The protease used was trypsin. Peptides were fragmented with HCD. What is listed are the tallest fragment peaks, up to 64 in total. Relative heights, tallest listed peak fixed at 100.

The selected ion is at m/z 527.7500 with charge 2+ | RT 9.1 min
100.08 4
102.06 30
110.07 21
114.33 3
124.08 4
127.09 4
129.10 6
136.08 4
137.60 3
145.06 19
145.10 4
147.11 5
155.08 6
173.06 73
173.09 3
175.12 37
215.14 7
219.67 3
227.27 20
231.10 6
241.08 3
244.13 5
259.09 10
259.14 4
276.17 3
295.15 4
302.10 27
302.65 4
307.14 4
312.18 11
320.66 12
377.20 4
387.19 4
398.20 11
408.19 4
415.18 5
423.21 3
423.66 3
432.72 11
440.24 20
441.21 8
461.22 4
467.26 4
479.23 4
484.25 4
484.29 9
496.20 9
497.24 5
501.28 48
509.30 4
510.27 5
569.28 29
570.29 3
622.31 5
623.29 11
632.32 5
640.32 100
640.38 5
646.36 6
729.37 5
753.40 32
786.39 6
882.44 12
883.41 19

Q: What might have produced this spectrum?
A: (carb)-EEIAEQHR, probable, 90%

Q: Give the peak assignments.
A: y5 640.32, b1 173.06, y1 175.12, y6 753.40, immonium E 102.06, y4 569.28, b2 302.10, immonium H 110.07, y3 440.24, a1 145.06, y7 882.44, y5²⁺ 320.66, y5-NH3 623.29, y7-H2O²⁺ 432.72, y2 312.18, y5-H2O 622.31, b3 415.18, a3 387.19, y2-NH3 295.15, y6²⁺ 377.20, y3-NH3 423.21

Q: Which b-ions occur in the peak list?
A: b1, b2 and b3.